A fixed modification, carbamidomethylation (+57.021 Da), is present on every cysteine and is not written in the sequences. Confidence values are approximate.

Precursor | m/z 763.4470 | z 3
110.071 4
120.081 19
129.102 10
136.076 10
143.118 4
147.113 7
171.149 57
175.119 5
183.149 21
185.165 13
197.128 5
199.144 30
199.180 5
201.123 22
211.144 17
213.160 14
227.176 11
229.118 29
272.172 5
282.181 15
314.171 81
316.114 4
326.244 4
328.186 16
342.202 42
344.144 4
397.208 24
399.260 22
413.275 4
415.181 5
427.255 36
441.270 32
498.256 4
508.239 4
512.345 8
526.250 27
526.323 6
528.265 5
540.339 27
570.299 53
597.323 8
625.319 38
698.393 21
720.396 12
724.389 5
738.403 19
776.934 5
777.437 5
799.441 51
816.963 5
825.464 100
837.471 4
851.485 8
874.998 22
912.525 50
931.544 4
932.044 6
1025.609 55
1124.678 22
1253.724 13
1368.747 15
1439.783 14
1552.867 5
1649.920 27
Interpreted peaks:
| m/z | ion |
|---|---|
| 171.15 | a2 |
| 175.12 | y1 |
| 183.15 | internal-PL-CO |
| 185.17 | internal-LV-CO |
| 197.13 | internal-VP |
| 199.14 | b2 |
| 199.18 | internal-IL-CO |
| 201.12 | internal-DI-CO |
| 211.14 | internal-PL |
| 213.16 | internal-LV |
| 227.18 | internal-IL |
| 229.12 | internal-DI |
| 272.17 | y2 |
| 282.18 | internal-PLA |
| 314.17 | b3 |
| 316.11 | internal-ADE |
| 326.24 | internal-ILV |
| 328.19 | internal-VDI |
| 342.20 | internal-DIL |
| 344.14 | internal-DEV |
| 397.21 | internal-PLAD |
| 399.26 | a4 |
| 415.18 | internal-ADEV |
| 427.26 | b4 |
| 441.27 | internal-VDIL |
| 512.35 | a5 |
| 526.25 | internal-PLADE |
| 540.34 | b5 |
| 570.30 | y5 |
| 625.32 | internal-PLADEV |
| 698.39 | y6 |
| 720.40 | y13++ |
| 776.93 | y14++ |
| 777.44 | y14++ 13C |
| 799.44 | y7 |
| 825.46 | y15++ |
| 875.00 | y16++ |
| 912.53 | y8 |
| 931.54 | y17++ |
| 932.04 | y17++ 13C |
| 1025.61 | y9 |
| 1124.68 | y10 |
| 1253.72 | y11 |
| 1368.75 | y12 |
| 1439.78 | y13 |
| 1552.87 | y14 |
| 1649.92 | y15 |
ID: VVDILVPLADEVIITKPNSPR, firm
Mods: none | Mass error: +1.8 ppm | Share of listed intensity explained: 90% | Backbone bonds with an ion: 17 of 20 | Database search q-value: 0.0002

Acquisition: The sample was digested using trypsin. The instrument was Orbitrap Exploris 480, and the fragmentation method was HCD.